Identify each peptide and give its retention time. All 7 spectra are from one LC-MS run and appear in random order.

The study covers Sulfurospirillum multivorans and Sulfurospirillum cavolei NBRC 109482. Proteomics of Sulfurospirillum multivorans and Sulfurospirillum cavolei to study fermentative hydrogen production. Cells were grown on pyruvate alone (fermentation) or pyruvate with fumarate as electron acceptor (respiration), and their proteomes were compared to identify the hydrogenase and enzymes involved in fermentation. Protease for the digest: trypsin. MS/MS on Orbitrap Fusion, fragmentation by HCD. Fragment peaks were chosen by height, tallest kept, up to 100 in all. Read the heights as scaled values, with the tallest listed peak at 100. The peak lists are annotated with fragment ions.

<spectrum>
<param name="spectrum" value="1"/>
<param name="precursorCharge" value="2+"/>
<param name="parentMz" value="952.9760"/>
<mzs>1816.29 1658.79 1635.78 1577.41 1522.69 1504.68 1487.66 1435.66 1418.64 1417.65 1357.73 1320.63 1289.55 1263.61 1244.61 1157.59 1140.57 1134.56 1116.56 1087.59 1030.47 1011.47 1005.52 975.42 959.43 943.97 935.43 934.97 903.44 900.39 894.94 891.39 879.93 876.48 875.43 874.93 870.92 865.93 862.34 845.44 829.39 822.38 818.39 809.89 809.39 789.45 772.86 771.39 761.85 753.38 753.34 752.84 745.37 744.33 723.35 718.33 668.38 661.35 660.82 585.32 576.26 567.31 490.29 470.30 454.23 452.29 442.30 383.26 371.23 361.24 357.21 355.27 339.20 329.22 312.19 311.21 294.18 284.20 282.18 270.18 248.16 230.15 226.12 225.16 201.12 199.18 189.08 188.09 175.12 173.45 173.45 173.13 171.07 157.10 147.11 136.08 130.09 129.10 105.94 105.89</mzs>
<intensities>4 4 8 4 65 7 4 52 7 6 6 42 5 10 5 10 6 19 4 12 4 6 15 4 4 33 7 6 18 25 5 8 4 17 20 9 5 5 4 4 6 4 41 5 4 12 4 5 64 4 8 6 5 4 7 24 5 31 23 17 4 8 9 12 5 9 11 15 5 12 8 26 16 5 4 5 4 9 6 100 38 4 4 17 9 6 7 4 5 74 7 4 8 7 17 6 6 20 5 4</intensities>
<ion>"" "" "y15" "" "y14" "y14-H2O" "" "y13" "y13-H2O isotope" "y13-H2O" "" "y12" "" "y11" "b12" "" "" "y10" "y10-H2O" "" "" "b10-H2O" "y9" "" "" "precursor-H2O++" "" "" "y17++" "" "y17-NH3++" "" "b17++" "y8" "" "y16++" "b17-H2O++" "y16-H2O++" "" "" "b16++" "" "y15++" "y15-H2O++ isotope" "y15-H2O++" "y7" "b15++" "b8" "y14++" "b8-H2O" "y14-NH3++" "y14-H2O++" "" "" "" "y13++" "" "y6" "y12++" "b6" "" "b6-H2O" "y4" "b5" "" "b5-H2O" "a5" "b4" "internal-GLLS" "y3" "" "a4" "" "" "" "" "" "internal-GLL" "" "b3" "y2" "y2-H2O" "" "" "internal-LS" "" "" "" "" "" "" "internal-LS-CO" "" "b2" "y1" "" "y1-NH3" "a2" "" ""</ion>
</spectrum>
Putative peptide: VGLLSN[Deamidated]GEEESKGNEITK
Assignment confidence: 99%
tR = 37.9 min

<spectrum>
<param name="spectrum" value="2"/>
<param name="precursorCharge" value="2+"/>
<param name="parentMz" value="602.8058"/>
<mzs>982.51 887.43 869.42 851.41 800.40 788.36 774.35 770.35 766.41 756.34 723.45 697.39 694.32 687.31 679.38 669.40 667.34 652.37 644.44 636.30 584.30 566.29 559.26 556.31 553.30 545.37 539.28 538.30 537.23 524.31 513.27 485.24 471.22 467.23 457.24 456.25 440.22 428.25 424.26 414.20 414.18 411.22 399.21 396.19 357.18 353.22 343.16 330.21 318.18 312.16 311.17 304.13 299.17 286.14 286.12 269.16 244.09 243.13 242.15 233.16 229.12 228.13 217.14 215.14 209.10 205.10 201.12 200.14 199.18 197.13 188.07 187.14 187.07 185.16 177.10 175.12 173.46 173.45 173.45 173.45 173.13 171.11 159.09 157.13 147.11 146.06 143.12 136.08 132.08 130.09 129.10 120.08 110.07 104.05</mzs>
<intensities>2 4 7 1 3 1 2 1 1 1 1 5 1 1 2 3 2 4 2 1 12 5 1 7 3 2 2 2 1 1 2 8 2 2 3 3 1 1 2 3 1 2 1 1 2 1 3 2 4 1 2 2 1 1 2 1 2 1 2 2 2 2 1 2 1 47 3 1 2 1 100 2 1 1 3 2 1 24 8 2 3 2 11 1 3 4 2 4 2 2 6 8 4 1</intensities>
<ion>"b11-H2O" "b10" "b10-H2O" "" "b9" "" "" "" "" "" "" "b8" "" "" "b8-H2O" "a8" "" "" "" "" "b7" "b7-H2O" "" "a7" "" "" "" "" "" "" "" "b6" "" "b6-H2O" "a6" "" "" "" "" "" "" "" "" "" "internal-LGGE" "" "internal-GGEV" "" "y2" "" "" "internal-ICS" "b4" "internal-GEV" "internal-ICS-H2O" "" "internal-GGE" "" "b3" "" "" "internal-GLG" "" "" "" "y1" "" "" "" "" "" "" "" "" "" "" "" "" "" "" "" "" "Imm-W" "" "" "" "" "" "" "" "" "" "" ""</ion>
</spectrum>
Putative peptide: AGLGGEVICSIW
Assignment confidence: 99%
tR = 106.2 min

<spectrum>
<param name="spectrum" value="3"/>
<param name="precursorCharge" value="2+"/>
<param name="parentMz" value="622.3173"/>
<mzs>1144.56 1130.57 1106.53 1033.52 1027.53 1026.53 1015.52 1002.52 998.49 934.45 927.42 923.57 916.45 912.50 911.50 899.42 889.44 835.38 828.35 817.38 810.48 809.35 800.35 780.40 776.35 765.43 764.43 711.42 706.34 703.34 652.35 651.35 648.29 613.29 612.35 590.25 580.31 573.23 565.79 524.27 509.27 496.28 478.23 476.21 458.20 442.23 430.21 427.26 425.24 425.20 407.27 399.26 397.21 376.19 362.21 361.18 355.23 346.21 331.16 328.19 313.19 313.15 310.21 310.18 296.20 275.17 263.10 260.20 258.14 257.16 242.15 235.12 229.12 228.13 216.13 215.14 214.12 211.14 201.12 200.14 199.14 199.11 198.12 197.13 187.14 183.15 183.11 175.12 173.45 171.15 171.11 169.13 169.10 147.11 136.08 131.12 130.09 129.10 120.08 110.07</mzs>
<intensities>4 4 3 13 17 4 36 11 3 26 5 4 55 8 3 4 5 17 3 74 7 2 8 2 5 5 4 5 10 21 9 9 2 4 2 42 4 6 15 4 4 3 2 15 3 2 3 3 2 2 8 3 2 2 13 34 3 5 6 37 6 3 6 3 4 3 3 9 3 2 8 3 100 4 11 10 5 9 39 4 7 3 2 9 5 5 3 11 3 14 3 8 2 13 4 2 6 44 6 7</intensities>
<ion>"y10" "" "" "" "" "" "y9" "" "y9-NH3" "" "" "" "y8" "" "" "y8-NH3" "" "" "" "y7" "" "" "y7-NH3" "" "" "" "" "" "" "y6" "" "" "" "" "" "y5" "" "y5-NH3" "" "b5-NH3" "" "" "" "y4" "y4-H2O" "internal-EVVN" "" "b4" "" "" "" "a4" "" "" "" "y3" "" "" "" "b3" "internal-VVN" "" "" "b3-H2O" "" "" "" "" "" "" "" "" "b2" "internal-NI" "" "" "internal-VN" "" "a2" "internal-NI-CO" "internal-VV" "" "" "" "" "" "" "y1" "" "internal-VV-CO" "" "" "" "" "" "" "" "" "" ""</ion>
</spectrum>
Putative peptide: VEVVNINN[Deamidated]GER
Assignment confidence: 99%
tR = 34.2 min

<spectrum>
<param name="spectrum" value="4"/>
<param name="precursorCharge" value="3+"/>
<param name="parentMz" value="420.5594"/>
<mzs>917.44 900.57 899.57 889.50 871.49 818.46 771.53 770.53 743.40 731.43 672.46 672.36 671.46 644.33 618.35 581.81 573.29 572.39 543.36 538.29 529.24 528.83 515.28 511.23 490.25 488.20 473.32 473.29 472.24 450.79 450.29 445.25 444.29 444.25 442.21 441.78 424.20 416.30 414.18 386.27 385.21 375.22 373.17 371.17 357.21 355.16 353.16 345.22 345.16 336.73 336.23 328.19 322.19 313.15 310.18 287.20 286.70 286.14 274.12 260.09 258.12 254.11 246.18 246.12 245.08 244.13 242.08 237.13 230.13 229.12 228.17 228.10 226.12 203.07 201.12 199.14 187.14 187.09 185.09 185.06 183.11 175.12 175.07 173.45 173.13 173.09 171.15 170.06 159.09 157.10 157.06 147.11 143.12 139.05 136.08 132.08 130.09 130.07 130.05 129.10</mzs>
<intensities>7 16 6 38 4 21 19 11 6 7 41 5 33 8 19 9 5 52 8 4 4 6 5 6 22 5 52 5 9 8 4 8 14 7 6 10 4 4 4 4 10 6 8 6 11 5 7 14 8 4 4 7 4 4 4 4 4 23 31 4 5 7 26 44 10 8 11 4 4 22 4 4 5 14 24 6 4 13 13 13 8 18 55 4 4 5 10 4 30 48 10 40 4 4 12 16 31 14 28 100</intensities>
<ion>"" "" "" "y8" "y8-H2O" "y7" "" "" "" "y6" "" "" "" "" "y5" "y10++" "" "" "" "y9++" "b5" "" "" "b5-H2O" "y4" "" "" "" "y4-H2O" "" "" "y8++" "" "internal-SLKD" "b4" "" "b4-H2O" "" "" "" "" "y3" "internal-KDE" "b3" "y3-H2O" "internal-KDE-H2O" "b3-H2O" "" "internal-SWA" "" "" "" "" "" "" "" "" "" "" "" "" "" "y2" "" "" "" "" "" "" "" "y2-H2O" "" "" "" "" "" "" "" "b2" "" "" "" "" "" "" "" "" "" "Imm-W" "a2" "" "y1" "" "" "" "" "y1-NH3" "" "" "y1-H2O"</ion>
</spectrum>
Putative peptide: PSWASLKDEVK
Assignment confidence: 99%
tR = 40.3 min

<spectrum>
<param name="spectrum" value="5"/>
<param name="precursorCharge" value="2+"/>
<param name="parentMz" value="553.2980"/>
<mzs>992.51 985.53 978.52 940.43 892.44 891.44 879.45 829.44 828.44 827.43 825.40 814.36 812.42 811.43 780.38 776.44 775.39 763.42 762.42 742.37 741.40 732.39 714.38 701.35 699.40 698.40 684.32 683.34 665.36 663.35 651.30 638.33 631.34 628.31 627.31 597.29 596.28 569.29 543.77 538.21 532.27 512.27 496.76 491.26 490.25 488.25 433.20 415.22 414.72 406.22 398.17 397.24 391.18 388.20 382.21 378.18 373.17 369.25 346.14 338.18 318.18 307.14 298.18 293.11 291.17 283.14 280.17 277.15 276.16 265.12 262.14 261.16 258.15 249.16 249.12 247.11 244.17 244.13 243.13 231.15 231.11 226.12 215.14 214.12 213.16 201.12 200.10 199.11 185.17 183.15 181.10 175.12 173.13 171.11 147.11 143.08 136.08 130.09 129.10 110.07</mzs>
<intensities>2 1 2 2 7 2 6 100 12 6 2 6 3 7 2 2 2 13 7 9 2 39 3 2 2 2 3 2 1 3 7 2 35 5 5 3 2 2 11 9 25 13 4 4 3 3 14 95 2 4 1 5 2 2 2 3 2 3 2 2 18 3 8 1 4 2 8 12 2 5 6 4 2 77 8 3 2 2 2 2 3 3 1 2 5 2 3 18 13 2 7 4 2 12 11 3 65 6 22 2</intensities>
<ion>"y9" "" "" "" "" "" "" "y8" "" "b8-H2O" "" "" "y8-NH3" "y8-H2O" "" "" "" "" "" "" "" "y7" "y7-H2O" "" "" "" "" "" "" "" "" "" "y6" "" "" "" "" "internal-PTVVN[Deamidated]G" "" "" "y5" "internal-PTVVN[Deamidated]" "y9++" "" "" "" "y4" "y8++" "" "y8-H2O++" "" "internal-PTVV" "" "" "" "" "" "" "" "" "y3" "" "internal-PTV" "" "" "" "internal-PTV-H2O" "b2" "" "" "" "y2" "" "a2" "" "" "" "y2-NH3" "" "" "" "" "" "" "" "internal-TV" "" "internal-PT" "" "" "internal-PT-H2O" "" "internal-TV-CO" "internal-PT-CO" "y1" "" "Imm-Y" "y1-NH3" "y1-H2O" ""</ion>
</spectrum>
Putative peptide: LYPTVVN[Deamidated]GNK
Assignment confidence: 99%
tR = 32.6 min

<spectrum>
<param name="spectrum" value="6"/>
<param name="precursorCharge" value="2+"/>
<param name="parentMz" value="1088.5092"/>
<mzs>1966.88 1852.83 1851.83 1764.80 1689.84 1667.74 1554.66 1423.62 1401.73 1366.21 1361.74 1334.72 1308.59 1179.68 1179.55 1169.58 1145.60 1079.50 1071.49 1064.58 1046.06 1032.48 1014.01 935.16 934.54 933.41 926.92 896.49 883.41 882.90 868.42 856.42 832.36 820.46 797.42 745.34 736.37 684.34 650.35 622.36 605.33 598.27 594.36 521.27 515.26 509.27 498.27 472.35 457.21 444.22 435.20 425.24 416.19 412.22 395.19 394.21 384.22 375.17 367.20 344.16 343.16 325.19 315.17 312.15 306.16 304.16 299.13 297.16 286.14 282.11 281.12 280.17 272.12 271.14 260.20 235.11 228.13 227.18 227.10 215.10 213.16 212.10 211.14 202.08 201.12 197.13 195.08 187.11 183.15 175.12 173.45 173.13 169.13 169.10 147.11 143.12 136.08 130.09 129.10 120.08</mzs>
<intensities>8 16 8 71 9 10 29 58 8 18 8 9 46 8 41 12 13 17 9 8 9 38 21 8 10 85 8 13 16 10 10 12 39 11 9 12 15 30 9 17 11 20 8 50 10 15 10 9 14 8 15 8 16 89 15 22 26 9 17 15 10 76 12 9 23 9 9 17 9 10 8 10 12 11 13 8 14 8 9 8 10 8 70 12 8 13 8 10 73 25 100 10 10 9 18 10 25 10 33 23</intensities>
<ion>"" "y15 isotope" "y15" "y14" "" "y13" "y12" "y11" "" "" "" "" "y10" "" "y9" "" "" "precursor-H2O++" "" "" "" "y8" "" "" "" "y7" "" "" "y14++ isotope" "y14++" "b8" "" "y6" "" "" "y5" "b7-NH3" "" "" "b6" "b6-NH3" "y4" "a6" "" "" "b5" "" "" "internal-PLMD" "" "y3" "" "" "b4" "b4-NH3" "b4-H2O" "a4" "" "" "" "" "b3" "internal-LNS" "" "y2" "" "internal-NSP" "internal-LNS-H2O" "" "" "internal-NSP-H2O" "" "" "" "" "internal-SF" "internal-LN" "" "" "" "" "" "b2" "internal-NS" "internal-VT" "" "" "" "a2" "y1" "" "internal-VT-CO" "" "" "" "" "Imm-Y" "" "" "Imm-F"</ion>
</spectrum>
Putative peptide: PLNSPLMDEFVTSFYEMR
Assignment confidence: 99%
tR = 95.4 min

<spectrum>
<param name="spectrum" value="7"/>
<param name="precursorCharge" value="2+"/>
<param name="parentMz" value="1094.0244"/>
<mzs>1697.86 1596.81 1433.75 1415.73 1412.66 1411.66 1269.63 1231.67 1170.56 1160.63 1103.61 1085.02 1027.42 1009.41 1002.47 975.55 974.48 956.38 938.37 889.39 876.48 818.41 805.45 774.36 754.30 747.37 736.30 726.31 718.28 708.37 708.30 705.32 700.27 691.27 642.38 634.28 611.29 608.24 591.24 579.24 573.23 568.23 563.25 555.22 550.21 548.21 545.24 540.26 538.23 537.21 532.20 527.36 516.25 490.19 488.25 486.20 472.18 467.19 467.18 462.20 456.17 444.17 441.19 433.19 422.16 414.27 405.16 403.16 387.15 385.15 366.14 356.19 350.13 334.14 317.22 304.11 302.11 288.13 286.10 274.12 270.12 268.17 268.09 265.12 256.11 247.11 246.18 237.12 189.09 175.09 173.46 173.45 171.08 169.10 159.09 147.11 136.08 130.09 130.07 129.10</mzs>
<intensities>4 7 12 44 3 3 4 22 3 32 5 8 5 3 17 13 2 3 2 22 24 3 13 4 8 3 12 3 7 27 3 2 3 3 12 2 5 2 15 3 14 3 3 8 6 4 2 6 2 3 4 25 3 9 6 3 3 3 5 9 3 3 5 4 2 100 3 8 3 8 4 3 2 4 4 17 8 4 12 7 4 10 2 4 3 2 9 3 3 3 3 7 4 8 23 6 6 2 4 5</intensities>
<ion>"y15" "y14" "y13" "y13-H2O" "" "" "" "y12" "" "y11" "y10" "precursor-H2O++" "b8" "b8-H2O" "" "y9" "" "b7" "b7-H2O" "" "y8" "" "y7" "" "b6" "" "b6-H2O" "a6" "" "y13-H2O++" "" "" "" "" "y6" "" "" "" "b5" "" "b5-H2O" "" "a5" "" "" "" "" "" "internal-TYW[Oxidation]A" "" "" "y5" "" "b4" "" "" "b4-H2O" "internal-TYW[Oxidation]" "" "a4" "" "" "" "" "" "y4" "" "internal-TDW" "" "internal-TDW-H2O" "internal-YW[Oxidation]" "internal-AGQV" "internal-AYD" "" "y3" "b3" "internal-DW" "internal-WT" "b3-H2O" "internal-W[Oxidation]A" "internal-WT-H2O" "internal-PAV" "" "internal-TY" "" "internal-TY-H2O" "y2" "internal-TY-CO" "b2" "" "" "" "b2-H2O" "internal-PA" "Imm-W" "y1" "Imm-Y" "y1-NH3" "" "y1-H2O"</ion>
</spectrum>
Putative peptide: STDWTYW[Oxidation]AGQVAYDIPAVK
Assignment confidence: 90%
tR = 72.8 min